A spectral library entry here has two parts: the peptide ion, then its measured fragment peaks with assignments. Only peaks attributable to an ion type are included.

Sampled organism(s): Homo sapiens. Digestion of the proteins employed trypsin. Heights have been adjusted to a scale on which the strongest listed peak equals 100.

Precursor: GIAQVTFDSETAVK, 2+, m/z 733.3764
143.117 28 a2
147.112 11 y1
171.112 21 b2
173.127 10 internal-VT-CO
183.112 10 internal-VT-H2O
200.102 26 internal-AQ
200.139 4 internal-QV-CO
201.122 10 internal-VT
228.134 4 internal-QV
242.149 15 b3
246.180 3 y2
370.206 6 b4
418.262 8 y4
441.281 3 a5
469.277 3 b5
634.336 13 y6
749.362 20 y7
896.429 32 y8
997.476 100 y9
1096.552 49 y10
1224.607 6 y11
P(correct): 0.90

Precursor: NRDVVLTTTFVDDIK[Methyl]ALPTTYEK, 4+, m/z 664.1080
147.112 6 y1
215.139 4 internal-LT
221.129 7 internal-TF-CO
249.123 5 internal-TF
258.143 8 y2-H2O
276.156 7 y2
386.176 6 b3
439.219 7 y3
441.243 4 b8-H2O²⁺
457.249 6 a4
485.245 32 b4
532.804 3 y9²⁺
540.266 5 y4
556.315 19 a5
584.314 100 b5
669.405 15 a6
697.398 56 b6
738.364 33 y6
780.440 9 b7-H2O
798.443 12 b7
851.448 5 y7
881.482 8 b8-H2O
899.487 4 b8
922.488 18 y8
982.529 12 b9-H2O
1064.601 9 y9
1177.679 66 y10
1292.701 7 y11
1407.731 23 y12
1506.802 52 y13
1653.868 67 y14
1754.916 56 y15
1855.967 38 y16
1957.017 25 y17
P(correct): 0.90